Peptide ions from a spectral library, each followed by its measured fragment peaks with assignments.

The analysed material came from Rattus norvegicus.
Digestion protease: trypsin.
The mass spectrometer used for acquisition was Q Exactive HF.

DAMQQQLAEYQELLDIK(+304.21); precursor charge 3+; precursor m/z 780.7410
120.081 = 53
136.076 = 369 <imm. Y>
159.076 = 37 <a2>
181.097 = 63
183.149 = 47
187.071 = 61 <b2>
199.180 = 41
201.087 = 42 <internal AE>
201.123 = 44
211.144 = 37
230.170 = 70
240.098 = 74 <internal QE-H2O>
241.082 = 48
243.134 = 34 <internal EL>
257.124 = 97 <internal QQ>
258.108 = 134 <internal QE>
260.106 = 99 <internal MQ>
273.091 = 41
275.103 = 60
292.129 = 182 <internal YQ>
305.214 = 59 <whole tag>
318.112 = 77 <b3>
326.171 = 106
335.138 = 40
342.201 = 47 <internal LLD>
353.182 = 50 <internal QEL-H2O>
368.156 = 66
371.193 = 48 <internal QEL>
385.183 = 37 <internal QQQ>
388.288 = 35
403.161 = 52 <internal EYQ-H2O>
421.172 = 131 <internal EYQ>
424.219 = 41
445.245 = 36
446.170 = 65 <b4>
450.317 = 38
451.320 = 999 <y1>
473.239 = 42
481.241 = 42
552.277 = 34
564.404 = 534 <y2>
574.228 = 98 <b5>
621.252 = 53
636.370 = 47
661.420 = 49 <y3-H2O>
679.431 = 849 <y3>
685.261 = 48 <b6-NH3>
702.288 = 126 <b6>
707.405 = 153
734.331 = 47
792.515 = 432 <y4>
798.345 = 54 <b7-NH3>
806.474 = 134
815.371 = 189 <b7>
869.383 = 63 <b8-NH3>
886.407 = 152 <b8>
905.599 = 110 <y5>
960.532 = 36
989.582 = 33
998.427 = 62 <b9-NH3>
1015.451 = 209 <b9>
1034.643 = 72 <y6>
1178.516 = 69 <b10>
1435.619 = 36 <b12>
Certainty: 99%

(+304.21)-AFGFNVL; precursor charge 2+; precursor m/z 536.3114
110.071 = 12
120.081 = 906 <imm. F>
136.076 = 119
141.102 = 28
152.071 = 14
157.133 = 21
169.097 = 24
171.076 = 15
173.092 = 15
177.102 = 73 <internal FG-CO>
186.124 = 81 <internal NV-CO>
197.128 = 26
199.071 = 26
201.087 = 17
205.097 = 39 <internal FG>
214.119 = 25 <internal NV>
217.082 = 10
225.124 = 14
230.170 = 38
231.170 = 62 <y2>
233.180 = 13
262.119 = 81 <internal FN>
290.674 = 16
299.062 = 12
305.214 = 48 <whole tag>
316.165 = 33
319.140 = 19 <internal GFN>
330.165 = 10
348.257 = 73 <a1>
376.252 = 322 <b1>
392.247 = 17
418.298 = 28
447.762 = 10
449.307 = 11
451.320 = 45
463.284 = 28
466.209 = 13 <internal FGFN>
470.764 = 18
495.325 = 38 <a2>
508.287 = 15
523.320 = 266 <b2>
531.383 = 17
538.352 = 23
549.336 = 13
552.346 = 16 <a3>
579.338 = 20
580.341 = 999 <b3>
626.347 = 52
658.408 = 12
660.427 = 20
683.410 = 10
697.384 = 50
699.415 = 283 <a4>
727.410 = 647 <b4>
743.462 = 16
759.462 = 20
761.473 = 22
796.431 = 46
813.458 = 191 <a5>
841.452 = 750 <b5>
940.523 = 10 <b6>
Certainty: 90%
Close rivals: (+304.21)-AFGFNVI (confidence 10%)